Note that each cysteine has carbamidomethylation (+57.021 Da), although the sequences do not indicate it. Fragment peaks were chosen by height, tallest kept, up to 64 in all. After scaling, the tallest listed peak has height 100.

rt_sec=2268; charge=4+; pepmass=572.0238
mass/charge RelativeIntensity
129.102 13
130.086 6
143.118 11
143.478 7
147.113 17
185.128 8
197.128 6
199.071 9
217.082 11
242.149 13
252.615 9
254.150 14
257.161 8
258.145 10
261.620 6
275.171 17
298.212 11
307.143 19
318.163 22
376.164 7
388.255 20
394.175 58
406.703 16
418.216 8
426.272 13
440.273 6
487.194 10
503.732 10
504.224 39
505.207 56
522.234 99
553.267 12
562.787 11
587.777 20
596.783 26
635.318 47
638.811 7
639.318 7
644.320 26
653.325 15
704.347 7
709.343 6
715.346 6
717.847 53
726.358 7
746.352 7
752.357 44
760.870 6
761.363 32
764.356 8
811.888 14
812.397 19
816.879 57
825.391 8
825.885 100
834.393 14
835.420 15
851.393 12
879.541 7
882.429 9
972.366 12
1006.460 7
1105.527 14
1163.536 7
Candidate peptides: {"GTIAN(-17.03)DKGEHVSIESEIQSCK": "65%"}
Fragment matches: y(1) = 147.113, y(2) = 307.143, y(3) = 394.175, y(4) = 522.234, y(4)^2 = 261.620, y(5) = 635.318, y(5)^2 = 318.163, y(6) = 764.356, y(7) = 851.393, b(10) = 1006.460, b(10)^2 = 503.732, b(11) = 1105.527, b(11)^2 = 553.267, b(12)^2 = 596.783, b(13)^2 = 653.325, b(14)^2 = 717.847, b(15)^2 = 761.363, b(16)^2 = 825.885, b(17)^2 = 882.429, y(1)-18 = 129.102, y(1)-17 = 130.086, y(3)-18 = 376.164, y(4)-18 = 504.224, y(4)-17 = 505.207, y(4)-18^2 = 252.615, y(6)-18 = 746.352, b(3)-18 = 254.150, b(12)-18^2 = 587.777, b(13)-18^2 = 644.320, b(15)-18^2 = 752.357, b(16)-18^2 = 816.879, int. IA = 185.128, int. ES-18 = 199.071, int. ES = 217.082, int. IQ = 242.149

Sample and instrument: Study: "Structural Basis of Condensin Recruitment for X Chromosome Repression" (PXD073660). The sample derives from Caenorhabditis elegans. Recorded for this sample: treatment: BS3 cross-linking; dose: 0.5 mM BS3; extract: in-gel trypsin digest of cross-linked bands. Proteolysis was carried out with trypsin. The instrument was Orbitrap Ascend.